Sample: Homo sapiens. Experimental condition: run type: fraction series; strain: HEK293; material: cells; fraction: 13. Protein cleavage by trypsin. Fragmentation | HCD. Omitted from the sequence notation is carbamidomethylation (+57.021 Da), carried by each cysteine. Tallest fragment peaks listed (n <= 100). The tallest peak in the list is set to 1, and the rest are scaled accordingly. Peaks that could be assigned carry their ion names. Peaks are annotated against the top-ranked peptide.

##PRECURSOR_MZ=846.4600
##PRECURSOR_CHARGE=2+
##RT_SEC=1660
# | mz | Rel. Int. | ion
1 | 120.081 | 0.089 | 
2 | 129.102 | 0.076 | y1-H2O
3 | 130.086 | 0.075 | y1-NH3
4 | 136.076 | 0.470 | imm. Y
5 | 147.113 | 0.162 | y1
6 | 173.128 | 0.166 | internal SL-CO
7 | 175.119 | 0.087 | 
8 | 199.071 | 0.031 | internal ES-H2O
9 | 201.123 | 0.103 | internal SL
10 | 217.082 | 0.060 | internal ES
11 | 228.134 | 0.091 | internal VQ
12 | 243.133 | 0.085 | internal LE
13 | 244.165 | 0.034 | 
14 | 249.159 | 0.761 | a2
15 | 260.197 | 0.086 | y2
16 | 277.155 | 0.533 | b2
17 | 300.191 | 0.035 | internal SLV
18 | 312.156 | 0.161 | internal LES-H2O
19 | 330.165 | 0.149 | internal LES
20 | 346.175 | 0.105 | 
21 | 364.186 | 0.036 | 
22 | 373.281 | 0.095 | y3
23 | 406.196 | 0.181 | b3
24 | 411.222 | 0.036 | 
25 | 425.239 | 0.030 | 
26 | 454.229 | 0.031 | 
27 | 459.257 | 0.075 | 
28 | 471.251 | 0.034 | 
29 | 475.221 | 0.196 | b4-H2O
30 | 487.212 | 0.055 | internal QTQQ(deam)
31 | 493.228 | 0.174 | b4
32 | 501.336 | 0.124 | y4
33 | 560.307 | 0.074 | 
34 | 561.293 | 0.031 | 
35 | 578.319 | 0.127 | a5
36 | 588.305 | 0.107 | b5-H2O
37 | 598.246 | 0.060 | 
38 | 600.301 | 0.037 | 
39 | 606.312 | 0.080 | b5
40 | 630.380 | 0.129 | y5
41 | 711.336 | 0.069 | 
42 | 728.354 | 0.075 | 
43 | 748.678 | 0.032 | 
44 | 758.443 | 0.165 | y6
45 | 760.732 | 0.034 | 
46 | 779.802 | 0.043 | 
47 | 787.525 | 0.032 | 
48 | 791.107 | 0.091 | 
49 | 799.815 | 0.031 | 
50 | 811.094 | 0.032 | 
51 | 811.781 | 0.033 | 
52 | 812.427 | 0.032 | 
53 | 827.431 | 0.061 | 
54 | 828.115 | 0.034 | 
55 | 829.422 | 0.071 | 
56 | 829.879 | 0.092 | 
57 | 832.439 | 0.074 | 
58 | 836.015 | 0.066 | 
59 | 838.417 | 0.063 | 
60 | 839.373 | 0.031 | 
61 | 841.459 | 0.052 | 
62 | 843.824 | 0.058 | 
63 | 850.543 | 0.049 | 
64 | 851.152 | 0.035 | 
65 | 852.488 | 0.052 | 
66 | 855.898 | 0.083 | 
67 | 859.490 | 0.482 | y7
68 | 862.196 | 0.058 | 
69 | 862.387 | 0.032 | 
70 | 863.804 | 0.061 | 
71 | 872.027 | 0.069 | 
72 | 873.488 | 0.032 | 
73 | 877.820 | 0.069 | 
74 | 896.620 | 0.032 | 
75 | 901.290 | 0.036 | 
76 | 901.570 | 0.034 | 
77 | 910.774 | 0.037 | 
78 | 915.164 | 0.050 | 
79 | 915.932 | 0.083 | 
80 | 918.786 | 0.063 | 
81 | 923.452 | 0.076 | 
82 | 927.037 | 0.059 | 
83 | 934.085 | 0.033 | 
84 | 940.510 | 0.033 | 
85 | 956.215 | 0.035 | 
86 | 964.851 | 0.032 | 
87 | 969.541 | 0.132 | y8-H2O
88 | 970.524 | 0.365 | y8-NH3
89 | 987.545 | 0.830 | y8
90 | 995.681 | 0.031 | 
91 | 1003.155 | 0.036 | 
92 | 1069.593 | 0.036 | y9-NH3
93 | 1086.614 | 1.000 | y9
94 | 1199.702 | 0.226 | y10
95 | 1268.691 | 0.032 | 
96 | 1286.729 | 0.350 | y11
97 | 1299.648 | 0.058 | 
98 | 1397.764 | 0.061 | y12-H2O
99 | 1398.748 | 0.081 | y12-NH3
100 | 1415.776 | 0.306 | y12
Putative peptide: YLESLVQTQQ(deam)QLIK (prob. 0.95)
Modifications: deamidation on Q10; Precursor mass error: -5.1 ppm; Backbone bonds with an ion: 12 of 13; Protein match: Sorting nexin-2 (SNX2, O60749); Position in protein: 493-506; Taxon: Homo sapiens; Order not fixed by the main ion series: Y1-L2